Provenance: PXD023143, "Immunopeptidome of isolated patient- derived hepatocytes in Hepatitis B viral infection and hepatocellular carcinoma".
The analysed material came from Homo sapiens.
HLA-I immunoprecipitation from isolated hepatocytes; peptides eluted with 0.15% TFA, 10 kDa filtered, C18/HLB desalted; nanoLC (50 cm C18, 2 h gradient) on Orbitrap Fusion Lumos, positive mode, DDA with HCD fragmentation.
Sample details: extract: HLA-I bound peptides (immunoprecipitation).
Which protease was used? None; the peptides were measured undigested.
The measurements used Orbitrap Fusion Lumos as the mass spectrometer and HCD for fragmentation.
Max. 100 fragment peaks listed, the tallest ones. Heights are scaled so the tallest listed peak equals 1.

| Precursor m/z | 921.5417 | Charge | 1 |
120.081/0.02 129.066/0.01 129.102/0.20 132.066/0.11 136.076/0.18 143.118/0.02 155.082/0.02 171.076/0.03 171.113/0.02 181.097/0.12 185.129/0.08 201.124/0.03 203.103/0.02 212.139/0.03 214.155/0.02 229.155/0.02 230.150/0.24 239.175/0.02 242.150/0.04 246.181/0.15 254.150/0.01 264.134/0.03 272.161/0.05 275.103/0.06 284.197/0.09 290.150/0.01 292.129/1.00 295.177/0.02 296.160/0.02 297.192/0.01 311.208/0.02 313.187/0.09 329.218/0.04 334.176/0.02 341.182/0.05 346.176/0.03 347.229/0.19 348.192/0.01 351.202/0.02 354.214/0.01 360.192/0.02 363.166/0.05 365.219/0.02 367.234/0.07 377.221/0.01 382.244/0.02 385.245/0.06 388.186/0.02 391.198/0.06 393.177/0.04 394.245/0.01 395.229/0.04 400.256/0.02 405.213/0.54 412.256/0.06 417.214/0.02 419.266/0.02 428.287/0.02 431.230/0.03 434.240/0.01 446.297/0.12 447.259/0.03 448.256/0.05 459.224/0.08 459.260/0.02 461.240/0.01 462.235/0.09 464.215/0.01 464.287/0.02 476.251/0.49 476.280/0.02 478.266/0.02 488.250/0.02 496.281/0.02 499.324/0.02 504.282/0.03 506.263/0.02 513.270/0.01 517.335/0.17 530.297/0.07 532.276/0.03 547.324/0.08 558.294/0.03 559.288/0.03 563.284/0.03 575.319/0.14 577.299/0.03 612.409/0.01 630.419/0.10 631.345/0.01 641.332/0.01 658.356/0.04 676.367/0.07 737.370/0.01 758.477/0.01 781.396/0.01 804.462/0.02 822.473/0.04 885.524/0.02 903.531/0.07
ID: YQIAVTKV
Posterior probability: 85%
Runners-up: YQLAVTKV, 15%
Formula: C43H72N10O12 | Explained intensity: 70% | Backbone bonds with an ion: 7 of 7 | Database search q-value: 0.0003 | Order not fixed by the main ion series: none
Annotation, taking the likeliest candidate:
136.076	immonium Y
143.118	int(AV-CO)
171.113	int(AV)
185.129	int(IA)
201.124	int(VT)
212.139	int(TK-H2O)
214.155	int(QI-CO)
230.150	int(TK)
242.150	int(QI)
246.181	y2
254.150	int(AVT-H2O)
264.134	a2
272.161	int(AVT)
284.197	int(IAV)
292.129	b2
313.187	int(QIA)
329.218	y3-H2O
347.229	y3
377.221	a3
385.245	int(IAVT)
400.256	int(AVTK)
405.213	b3
412.256	int(QIAV)
428.287	y4-H2O
446.297	y4
448.256	a4
459.224	b4-NH3
476.251	b4
499.324	y5-H2O
517.335	y5
547.324	a5
558.294	b5-NH3
575.319	b5
612.409	y6-H2O
630.419	y6
658.356	b6-H2O
676.367	b6
758.477	y7
804.462	b7
903.531	prec-H2O